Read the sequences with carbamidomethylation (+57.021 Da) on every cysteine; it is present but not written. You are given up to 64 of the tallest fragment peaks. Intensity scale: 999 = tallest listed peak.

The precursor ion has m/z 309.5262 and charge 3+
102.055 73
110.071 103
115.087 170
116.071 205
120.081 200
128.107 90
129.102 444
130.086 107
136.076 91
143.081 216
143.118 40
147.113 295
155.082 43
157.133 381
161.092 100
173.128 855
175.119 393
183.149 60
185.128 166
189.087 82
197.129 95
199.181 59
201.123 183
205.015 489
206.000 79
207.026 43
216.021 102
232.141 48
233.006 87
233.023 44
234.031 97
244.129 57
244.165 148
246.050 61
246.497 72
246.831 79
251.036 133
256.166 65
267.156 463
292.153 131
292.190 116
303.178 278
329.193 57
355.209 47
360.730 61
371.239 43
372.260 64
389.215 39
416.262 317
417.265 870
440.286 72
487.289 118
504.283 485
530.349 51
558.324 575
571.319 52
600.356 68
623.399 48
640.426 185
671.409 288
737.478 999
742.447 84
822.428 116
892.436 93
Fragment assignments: 129.102 -> y1-H2O | 130.086 -> y1-NH3 | 147.113 -> y1 | 157.133 -> a2 | 185.128 -> b2 | 244.165 -> y2 | 256.166 -> b3 | 372.260 -> y3 | 440.286 -> b5 | 487.289 -> y4 | 558.324 -> y5 | 671.409 -> y6 | 742.447 -> y7
Candidate peptides:
#1 LAAIADKPK (confident)
Elemental formula: C42H75N11O12
Monoisotopic mass: 925.5597 Da
Mass error: -3.1 ppm
Explained intensity: 24%
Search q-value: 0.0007
Stretches of unproven order: L1-A2

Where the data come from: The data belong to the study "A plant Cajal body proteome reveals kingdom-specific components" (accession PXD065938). Taxonomy: Nicotiana benthamiana. Conditions of this sample: material: leaf nuclear fractions and isolated Cajal bodies; extract: fluorescence-activated sorted nuclei and particles, crosslink reversed; method: label-free, Orbitrap Exploris 480, top20 HCD; pooled peak list. Protease used: trypsin. Fragment m/z values are singly charged equivalents where a charge could be assigned, and as recorded otherwise.